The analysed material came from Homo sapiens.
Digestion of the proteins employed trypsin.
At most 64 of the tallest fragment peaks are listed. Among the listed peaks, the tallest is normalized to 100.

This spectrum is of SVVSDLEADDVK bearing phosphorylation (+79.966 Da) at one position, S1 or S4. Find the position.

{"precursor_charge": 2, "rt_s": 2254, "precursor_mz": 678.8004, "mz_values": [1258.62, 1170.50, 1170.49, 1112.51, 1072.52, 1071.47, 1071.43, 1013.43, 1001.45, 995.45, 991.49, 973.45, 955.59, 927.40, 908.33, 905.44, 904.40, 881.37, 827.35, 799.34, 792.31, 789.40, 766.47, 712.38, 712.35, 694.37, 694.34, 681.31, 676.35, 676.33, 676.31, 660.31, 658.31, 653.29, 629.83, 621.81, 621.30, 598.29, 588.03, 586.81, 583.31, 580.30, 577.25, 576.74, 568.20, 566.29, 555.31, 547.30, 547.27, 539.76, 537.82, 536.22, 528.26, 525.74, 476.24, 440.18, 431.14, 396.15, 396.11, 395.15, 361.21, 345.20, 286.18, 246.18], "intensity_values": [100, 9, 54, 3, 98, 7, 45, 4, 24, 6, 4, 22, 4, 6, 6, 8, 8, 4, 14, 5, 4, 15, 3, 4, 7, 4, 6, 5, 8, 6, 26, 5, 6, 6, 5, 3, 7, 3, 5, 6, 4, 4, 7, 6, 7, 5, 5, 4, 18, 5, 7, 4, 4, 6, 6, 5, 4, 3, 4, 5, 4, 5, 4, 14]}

The evidence from b3 at 286.18, y9 at 1071.43 and y10 at 1170.49 fits S4 and not S1. The peptide is SVVS[Phospho]DLEADDVK, with the modification on S4.

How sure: 0.99
Matched peaks: 1072.52 = y10-H3PO4, 1170.49 = y10, 1071.43 = y9, 676.31 = y6, 973.45 = y9-H3PO4, 547.27 = y5, 789.40 = y7, 246.18 = y2, 712.35 = b7-H3PO4, 568.20 = b5, 577.25 = y10-NH3 2+, 576.74 = y10-H2O 2+, 658.31 = y6-H2O, 476.24 = y4, 286.18 = b3, 583.31 = b6-H3PO4, 361.21 = y3, 536.22 = y9 2+, 1013.43 = b10-H3PO4, 881.37 = b8, 1112.51 = b11-H3PO4